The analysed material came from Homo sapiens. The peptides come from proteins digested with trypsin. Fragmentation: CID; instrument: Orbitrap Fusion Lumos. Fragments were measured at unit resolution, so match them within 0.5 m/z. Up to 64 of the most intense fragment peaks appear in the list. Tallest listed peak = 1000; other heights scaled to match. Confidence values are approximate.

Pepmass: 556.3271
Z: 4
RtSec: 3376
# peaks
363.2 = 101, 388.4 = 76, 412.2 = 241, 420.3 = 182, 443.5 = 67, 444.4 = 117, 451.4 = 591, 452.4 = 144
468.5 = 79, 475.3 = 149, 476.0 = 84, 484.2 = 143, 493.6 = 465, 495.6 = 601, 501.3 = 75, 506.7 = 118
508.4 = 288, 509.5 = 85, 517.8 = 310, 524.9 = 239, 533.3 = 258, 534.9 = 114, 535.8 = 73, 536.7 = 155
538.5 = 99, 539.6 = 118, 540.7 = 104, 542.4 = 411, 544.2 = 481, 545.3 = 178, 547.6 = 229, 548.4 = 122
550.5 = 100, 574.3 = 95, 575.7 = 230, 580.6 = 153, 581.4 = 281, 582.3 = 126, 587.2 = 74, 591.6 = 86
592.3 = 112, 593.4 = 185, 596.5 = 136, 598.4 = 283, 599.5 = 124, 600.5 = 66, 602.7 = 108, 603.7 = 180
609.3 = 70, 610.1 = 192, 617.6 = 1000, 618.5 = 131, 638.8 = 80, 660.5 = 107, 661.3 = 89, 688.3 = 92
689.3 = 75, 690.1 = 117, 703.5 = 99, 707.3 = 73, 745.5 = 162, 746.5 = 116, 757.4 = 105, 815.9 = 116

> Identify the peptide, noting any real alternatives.
(+304.21)-K(+304.21)PDHFPFFFK(+304.21), probability 95%

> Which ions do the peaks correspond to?
451.4: y1
452.4: y1 isotope
493.6: b7+++
495.6: y5++
542.4: b8+++
544.2: b4++
598.4: y2
599.5: y2 isotope
617.6: b5++
745.5: y3